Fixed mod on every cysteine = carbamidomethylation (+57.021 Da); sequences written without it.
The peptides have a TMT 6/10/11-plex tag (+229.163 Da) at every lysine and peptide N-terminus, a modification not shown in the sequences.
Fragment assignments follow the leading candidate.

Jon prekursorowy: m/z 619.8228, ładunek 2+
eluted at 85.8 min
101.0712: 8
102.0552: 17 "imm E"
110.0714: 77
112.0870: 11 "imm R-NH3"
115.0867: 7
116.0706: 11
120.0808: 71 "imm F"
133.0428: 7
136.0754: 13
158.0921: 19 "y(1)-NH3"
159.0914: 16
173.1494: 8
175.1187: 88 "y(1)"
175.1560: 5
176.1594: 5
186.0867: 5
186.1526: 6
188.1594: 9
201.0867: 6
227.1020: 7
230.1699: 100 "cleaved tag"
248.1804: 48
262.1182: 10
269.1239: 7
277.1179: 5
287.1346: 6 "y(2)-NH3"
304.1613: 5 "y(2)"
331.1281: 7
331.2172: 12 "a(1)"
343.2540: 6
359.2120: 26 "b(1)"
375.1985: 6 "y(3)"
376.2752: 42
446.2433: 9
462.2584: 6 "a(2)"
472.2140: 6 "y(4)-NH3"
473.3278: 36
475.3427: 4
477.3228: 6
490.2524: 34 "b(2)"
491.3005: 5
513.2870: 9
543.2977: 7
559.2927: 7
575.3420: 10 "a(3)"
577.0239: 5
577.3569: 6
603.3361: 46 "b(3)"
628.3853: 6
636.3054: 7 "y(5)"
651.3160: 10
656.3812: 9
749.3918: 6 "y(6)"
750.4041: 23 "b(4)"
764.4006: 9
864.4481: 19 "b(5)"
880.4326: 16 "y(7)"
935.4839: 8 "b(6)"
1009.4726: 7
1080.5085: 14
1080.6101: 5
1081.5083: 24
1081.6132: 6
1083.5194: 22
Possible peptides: {"EMIFNAER": "near certain, 99%"}
Mods: only the fixed ones | Calculated mass: 1237.6328 Da | Share of listed intensity explained: 51%

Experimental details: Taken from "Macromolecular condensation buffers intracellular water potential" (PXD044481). Organism(s): Mus musculus. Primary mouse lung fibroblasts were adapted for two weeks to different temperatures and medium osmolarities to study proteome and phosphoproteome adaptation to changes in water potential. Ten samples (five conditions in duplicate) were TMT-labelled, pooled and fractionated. The sample: material: primary lung fibroblasts; tmt channels: control, hypoosmotic, hyperosmotic, low temperature, high temperature (duplicates) mixed in one run. Digest: trypsin. MS instrument: Q Exactive | fragmentation: HCD.